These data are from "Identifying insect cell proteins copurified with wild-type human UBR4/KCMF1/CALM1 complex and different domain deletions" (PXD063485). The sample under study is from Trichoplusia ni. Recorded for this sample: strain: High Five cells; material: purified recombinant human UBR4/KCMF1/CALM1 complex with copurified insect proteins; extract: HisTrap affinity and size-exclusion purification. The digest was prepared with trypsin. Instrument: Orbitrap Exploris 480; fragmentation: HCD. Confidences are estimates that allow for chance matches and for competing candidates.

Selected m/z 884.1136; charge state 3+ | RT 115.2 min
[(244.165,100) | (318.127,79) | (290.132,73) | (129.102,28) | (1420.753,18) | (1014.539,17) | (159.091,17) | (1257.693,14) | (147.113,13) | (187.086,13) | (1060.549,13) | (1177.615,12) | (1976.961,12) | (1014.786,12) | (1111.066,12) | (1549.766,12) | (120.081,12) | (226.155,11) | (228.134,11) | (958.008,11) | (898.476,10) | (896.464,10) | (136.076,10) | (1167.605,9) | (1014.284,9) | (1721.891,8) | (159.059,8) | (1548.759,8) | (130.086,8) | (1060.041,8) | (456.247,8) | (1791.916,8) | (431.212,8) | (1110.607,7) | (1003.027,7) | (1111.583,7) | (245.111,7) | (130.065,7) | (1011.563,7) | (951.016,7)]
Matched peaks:
| m/z | ion |
|---|---|
| 120.081 | imm. F |
| 129.102 | y1-H2O |
| 130.086 | y1-NH3 |
| 136.076 | imm. Y |
| 147.113 | y1 |
| 159.091 | imm. W |
| 226.155 | y2-H2O |
| 228.134 | int(GVA) |
| 244.165 | y2 |
| 290.132 | a2 |
| 318.127 | b2 |
| 431.212 | b3 |
| 456.247 | y4 |
| 896.464 | y15++ |
| 898.476 | y8 |
| 1003.027 | y18++ |
| 1011.563 | y9 |
| 1060.041 | y19++ |
| 1060.549 | y19++ 13C |
| 1257.693 | y11 |
| 1420.753 | y12 |
| 1791.916 | y15 |
Leading candidate: MWITNGGVANWYFVLARTNPDPK
Confidence: firm
Share of listed intensity explained: 73% | Cleavages seen: 12 of 22 | Source protein: Medium-chain specific acyl-CoA dehydrogenase, mitochondrial (LOC113507884, A0A7E5X1R8) | Position in protein: 190-212 | Residues the ladder does not order: M1-W2, G6-V8, A9-W11, F13-V14, A16-N19, P20-D21